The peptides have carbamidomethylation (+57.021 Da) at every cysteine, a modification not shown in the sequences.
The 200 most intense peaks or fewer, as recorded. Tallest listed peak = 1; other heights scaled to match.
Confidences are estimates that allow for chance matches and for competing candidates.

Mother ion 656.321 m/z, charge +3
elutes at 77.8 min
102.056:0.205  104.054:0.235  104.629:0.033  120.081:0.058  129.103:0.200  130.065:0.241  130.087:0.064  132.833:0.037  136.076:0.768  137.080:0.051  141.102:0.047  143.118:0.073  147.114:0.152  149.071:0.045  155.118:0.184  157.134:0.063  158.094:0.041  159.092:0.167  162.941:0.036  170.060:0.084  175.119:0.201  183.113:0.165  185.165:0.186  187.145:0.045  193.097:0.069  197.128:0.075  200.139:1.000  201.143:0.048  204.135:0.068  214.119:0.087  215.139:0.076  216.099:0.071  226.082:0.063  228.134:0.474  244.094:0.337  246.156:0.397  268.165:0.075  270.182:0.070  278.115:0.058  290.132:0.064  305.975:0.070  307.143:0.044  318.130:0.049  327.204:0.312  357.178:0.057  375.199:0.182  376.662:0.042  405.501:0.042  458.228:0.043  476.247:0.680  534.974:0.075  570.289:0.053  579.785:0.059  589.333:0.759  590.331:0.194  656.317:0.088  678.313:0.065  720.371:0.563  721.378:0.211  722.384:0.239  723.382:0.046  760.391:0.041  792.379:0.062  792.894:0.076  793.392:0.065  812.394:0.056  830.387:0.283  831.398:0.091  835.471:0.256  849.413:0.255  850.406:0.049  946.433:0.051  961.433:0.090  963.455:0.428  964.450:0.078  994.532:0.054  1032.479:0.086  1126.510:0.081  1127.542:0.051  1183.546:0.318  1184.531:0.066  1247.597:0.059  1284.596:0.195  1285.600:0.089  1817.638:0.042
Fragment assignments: 175.119 is y1 +R | 246.156 is y2 +A | 375.199 is y3 +E | 476.247 is y4 +T | 589.333 is y5 +L | 720.371 is y6 +M | 849.413 is y7 +E | 963.455 is y8 +N | 1126.510 is y9 +Y | 1183.546 is y10 +G | 1284.596 is y11 +T | 792.379 is y14++ +GEL | 228.134 is b2 +NL | 327.204 is b3 +V | 570.289 is b6 +GGE | 1247.597 is b12 | 158.094 is y1-NH3 | 458.228 is y4-H2O | 946.433 is y8-NH3 | 200.139 is a2 | 187.145 is internal LT-CO | 197.128 is internal LT-H2O | 214.119 is internal VGG | 215.139 is internal LT | 216.099 is internal NE-CO | 226.082 is internal NE-H2O | 244.094 is internal NE | 270.182 is internal LVG | 278.115 is internal YN | 357.178 is internal GGEL | 102.056 is imm. E | 104.054 is imm. M | 136.076 is imm. Y | 137.080 is imm. Y isotope | 201.143 is a2 isotope | 590.331 is y5 isotope | 721.378 is y6 isotope | 964.450 is y8 isotope | 1285.600 is y11 isotope
Interpretation: NLVGGELTGYNEMLTEAR
Est. probability: 99%
Molecular formula: C83H135N23O30S | Calculated mass: 1965.9466 Da | Backbone bonds with an ion: 15 of 17 | Protein match: UPF0145 protein CD630_17110 (CD630_17110, Q186R7) | Neutral mass: 1965.941 Da

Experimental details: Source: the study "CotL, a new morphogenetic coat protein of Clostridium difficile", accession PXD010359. The material is from Clostridioides difficile 630. The sample: strain: 630; material: spores; extract: total spore proteins, urea 8 M. The proteins were cleaved with trypsin. Tandem mass spectra were obtained on Q Exactive HF by means of HCD fragmentation.